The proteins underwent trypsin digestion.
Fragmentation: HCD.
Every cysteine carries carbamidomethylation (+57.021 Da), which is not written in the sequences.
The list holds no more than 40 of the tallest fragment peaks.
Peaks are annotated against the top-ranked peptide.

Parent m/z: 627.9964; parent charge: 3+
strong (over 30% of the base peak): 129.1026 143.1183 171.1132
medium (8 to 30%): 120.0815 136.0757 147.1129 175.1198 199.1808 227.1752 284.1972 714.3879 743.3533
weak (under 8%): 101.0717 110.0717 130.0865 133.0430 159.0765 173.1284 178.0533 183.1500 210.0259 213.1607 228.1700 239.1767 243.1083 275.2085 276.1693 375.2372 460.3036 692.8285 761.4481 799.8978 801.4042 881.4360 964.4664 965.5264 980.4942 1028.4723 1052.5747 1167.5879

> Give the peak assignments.
147.1129  y1
275.2085  y2
761.4481  y7
1052.5747  y10
1167.5879  y11
692.8285  y13^2
743.3533  y14^2
799.8978  y15^2
171.1132  b2
284.1972  b3
129.1026  y1-H2O
130.0865  y1-NH3
143.1183  a2
159.0765  int TG
199.1808  int LI-CO
213.1607  int VL
227.1752  int LI
120.0815  imm. F
133.0430  imm. C(cam)

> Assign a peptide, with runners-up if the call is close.
AVLITGCDSGFGKETAKK, secure, 99%

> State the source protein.
11-beta-hydroxysteroid dehydrogenase type 2 (HSD11B2, P80365), residues 84 to 101.